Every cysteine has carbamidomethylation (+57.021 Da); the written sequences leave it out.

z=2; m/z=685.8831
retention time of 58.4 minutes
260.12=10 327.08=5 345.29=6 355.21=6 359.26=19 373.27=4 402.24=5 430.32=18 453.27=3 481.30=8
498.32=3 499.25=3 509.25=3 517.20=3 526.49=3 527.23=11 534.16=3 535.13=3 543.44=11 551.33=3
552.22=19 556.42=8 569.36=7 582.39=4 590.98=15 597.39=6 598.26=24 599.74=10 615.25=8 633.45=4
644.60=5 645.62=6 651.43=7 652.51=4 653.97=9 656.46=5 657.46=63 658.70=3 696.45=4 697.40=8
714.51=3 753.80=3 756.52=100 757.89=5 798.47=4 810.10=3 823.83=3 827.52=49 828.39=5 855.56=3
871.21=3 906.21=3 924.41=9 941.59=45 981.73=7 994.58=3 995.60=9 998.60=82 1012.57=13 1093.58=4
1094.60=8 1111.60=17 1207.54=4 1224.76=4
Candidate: GS[Formyl]SLGNAVNLAVLK
Assignment confidence: favoured, 70%
Competing matches: GSS[Formyl]LGNAVNLAVLK [outside chance, 10%]
Measured neutral mass: 1369.752 Da
Matched peaks for the first candidate:
756.52	y7
998.60	y10
657.46	y6
827.52	y8
941.59	y9
598.26	b7-17
359.26	y3
430.32	y4
1111.60	b12 or y11
590.98	y12-18(2+)
1012.57	b11
527.23	b6-17
543.44	y5
599.74	y12(2+)
260.12	b3 or y2
924.41	b10-17
995.60	b11-17
615.25	b7
556.42	y11(2+)
697.40	b8-17
345.29	a4
355.21	b4-18
597.39	b7-18
402.24	a5
828.39	b9
1093.58	b12-18
696.45	b8-18
1224.76	b13
373.27	b4
714.51	b8
994.58	b11-18

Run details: Species listed for the study: Mus musculus and Rattus norvegicus. Conditions of this sample: method: Orbitrap Elite, nanoLC-MS/MS, CID top-10, positive; genotype: wild type; treatment: affinity purification with anti-GluA1-4 antibody mix. Protease for the digest: trypsin. Fragmented using CID. Fragments were measured at unit resolution, so match them within 0.5 m/z.